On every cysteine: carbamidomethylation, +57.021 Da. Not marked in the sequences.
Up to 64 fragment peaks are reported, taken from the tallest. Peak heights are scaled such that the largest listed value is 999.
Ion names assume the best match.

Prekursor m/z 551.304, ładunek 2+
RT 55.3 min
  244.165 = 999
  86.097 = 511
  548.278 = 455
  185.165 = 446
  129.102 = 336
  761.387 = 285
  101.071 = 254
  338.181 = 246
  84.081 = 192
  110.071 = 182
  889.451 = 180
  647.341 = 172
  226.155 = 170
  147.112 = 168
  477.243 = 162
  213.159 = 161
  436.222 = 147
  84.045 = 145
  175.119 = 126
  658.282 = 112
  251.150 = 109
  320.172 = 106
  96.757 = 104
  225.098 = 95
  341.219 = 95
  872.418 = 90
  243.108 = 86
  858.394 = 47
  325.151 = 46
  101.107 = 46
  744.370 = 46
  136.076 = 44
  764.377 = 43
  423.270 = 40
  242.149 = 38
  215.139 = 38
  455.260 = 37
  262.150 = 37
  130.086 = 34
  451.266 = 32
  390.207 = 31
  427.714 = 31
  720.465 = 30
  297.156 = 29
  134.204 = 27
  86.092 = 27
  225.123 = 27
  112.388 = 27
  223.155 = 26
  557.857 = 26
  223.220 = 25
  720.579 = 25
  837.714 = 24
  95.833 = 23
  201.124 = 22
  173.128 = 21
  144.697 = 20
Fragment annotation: 175.119 = y1 +R; 262.150 = y2 +S; 390.207 = y3 +Q; 477.243 = y4 +S; 548.278 = y5 +A; 647.341 = y6 +V; 761.387 = y7 +N; 889.451 = y8 +Q; 213.159 = b2 +VL; 341.219 = b3 +Q; 455.260 = b4 +N; 744.370 = y7-NH3; 872.418 = y8-NH3; 436.222 = y8-H2O++; 185.165 = a2; 242.149 = int LQ; 243.108 = int QN; 84.045 = immonium Q-NH3; 86.097 = immonium L/I; 101.071 = immonium Q
Candidate: VLQNVASQSR
Confidence in the match: high
Next best: none found
Modified residues: none; Chemical formula: C45H80N16O16; Monoisotopic mass: 1100.5938 Da; Matched intensity: 49%; Bonds covered: 8 of 9; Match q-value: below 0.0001

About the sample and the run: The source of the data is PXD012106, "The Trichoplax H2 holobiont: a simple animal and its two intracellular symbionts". Species of origin: Trichoplax sp. H2. Metaproteomics of whole Trichoplax H2 animals hosting two intracellular bacterial symbionts. Pooled samples of 10 or 30 individuals were analysed to characterise symbiont physiology. No experimental contrast between conditions is designed. Recorded for this sample: material: whole animals. The peptides result from digestion with trypsin. Fragmentation by HCD; spectra measured on Q Exactive.